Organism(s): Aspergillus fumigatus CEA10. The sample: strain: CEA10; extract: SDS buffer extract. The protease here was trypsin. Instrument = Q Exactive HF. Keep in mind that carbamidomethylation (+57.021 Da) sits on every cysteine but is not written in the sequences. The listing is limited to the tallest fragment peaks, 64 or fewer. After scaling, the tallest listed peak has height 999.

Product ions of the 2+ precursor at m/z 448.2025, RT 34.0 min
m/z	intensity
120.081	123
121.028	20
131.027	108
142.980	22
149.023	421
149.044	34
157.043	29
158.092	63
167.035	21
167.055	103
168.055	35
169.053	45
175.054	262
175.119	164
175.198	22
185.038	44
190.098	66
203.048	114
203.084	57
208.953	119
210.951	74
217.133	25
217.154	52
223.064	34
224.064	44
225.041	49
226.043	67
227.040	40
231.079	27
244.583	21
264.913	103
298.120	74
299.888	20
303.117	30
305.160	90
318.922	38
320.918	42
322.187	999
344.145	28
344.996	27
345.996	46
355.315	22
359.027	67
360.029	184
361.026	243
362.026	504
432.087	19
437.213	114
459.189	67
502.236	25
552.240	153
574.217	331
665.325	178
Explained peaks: y1 (175.119), y2 (322.187), y3 (437.213), y4 (552.240), b4 (459.189), b5 (574.217), y1-NH3 (158.092), y2-NH3 (305.160), immonium F (120.081)
Possible identities:
  (+42.01)-MAVDDFR (95%)
Elemental formula: C38H58N10O13S; Calculated mass: 894.3906 Da; Precursor error: -0.1 ppm; Source protein: Uncharacterized protein (AFUB_080580, B0Y9C9); Location: 1-7; Measured neutral mass: 894.390 Da; Residues the ladder does not order: M1-V3